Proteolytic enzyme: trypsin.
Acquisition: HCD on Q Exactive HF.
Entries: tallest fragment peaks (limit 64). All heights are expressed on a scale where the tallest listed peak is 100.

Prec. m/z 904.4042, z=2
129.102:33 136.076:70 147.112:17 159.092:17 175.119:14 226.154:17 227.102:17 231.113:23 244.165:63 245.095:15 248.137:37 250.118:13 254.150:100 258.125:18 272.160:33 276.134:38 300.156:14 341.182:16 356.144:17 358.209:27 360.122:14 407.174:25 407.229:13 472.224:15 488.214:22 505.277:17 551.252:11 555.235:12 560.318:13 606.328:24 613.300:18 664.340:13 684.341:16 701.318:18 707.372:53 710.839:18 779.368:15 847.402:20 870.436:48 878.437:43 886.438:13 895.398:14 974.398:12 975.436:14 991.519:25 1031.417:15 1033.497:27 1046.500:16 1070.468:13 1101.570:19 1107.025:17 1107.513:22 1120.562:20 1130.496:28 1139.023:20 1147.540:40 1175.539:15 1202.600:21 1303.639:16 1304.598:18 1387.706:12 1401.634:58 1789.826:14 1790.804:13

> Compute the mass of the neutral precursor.
It is 1806.794 Da, since (m/z − 1.00728) × 2 gives that value.

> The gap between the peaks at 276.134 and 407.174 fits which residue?
Subtraction gives 131.040, which matches the residue mass of methionine (M) (131.040).

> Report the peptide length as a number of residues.
Residue count: 15.

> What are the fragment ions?
147.112 → y1
613.300 → y5
684.341 → y6
847.402 → y7
1046.500 → y9
1175.539 → y10
1401.634 → y12
701.318 → y12^2
276.134 → b2
407.174 → b3
129.102 → y1-18
258.125 → b2-18
248.137 → a2
895.398 → prec-18^2
356.144 → internal PEE
136.076 → Imm-Y

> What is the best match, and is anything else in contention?
QFMPEEAQYAYMATK
Match confidence: 99%